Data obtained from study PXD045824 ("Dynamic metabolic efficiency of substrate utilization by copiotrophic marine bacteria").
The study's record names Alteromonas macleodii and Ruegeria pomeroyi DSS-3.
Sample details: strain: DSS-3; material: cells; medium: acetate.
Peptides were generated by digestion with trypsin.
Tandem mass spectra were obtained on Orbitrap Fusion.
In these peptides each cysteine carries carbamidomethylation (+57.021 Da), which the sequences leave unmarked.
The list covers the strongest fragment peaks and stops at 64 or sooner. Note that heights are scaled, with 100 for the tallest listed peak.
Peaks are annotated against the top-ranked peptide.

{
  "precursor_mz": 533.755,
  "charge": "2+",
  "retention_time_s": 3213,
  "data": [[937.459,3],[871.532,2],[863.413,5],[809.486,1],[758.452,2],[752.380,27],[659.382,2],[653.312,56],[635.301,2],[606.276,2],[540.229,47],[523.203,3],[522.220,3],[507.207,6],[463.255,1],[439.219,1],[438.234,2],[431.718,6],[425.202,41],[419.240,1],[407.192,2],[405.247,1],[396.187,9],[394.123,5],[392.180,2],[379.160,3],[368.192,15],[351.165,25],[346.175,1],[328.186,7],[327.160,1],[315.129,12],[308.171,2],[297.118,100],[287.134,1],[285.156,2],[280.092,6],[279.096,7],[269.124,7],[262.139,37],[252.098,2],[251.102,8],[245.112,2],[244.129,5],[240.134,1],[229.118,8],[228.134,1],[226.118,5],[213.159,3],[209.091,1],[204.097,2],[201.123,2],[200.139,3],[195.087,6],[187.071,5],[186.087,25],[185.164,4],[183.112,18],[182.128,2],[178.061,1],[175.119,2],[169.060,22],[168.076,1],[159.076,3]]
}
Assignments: 262.139 = y2+, 425.202 = y3+, 540.229 = y4+, 653.312 = y5+, 327.160 = y5++, 752.380 = y6+, 937.459 = y8+, 187.071 = b2+, 315.129 = b3+, 244.129 = y2-H2O+, 245.112 = y2-NH3+, 407.192 = y3-H2O+, 522.220 = y4-H2O+, 523.203 = y4-NH3+, 635.301 = y5-H2O+, 863.413 = y7-NH3+, 431.718 = y7-H2O++, 169.060 = b2-H2O+, 297.118 = b3-H2O+, 396.187 = b4-H2O+, 159.076 = a2+, 287.134 = a3+, 185.164 = int. VL-CO, 186.087 = int. GQ, 200.139 = int. QV-CO, 201.123 = int. LD-CO, 213.159 = int. VL, 228.134 = int. QV, 229.118 = int. LD, 251.102 = int. DY-CO, 279.096 = int. DY, 285.156 = int. GQV, 328.186 = int. VLD, 392.180 = int. LDY, 394.123 = int. DYD, 507.207 = int. LDYD
Rank 1: EGQVLDYDK
Conf.: 99%
Backbone bonds with an ion: 7 of 8; Stretches of unproven order: D8-K9
Further peaks fit a co-eluting peptide: GHIVGIVTNR (2+, m/z 533.31): 175.119 = y1+, 195.087 = b2+, 308.171 = b3+, 659.382 = y6+, 758.452 = y7+, 871.532 = y8+